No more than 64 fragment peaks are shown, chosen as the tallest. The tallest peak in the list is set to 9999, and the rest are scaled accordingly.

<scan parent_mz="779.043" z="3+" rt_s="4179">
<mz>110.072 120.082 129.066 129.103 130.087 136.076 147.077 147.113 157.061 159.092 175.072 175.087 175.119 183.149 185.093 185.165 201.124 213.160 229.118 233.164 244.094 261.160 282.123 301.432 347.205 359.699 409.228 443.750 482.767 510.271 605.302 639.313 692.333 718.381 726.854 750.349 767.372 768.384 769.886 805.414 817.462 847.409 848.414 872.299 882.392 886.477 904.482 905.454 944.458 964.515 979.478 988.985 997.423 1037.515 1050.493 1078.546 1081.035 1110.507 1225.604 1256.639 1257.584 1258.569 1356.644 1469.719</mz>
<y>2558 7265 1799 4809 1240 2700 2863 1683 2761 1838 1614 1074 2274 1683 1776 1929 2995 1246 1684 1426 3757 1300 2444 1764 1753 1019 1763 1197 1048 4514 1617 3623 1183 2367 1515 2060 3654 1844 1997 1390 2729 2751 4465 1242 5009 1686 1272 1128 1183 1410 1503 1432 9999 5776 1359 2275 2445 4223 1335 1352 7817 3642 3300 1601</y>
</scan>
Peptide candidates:
1. SSSPLEQHLVFLDDQEYATR (prob. 99%)
Molecular formula: C102H155N27O36 | Theoretical neutral mass: 2334.1128 Da | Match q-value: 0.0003 | Termini: one end was not made by the enzyme | Order not shown by the fragments: L5-H8, A18-T19
Ions assigned: 110.072 (H immonium), 120.082 (F immonium), 136.076 (Y immonium), 147.077 (a2), 157.061 (b2-H2O), 175.072 (b2), 175.119 (y1), 185.093 (internal SP), 185.165 (internal LV-CO), 201.124 (internal LD-CO), 213.160 (internal LV), 229.118 (internal LD), 233.164 (internal FL-CO), 244.094 (b3-H2O), 261.160 (internal FL), 347.205 (y3), 510.271 (y4), 605.302 (internal PLEQH), 639.313 (y5), 726.854 (y12-NH3²⁺), 750.349 (y6-NH3), 767.372 (y6), 882.392 (y7), 979.478 (b9), 988.985 (y16²⁺), 997.423 (y8), 1037.515 (y17²⁺), 1078.546 (b10), 1081.035 (y18²⁺), 1110.507 (y9), 1225.604 (b11), 1257.584 (y10), 1356.644 (y11), 1469.719 (y12)

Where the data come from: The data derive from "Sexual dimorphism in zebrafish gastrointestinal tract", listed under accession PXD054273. Species: Danio rerio. Conditions of this sample: material: gastrointestinal tract. Proteolytic enzyme: trypsin. Spectra from Q Exactive HF, fragmentation method HCD.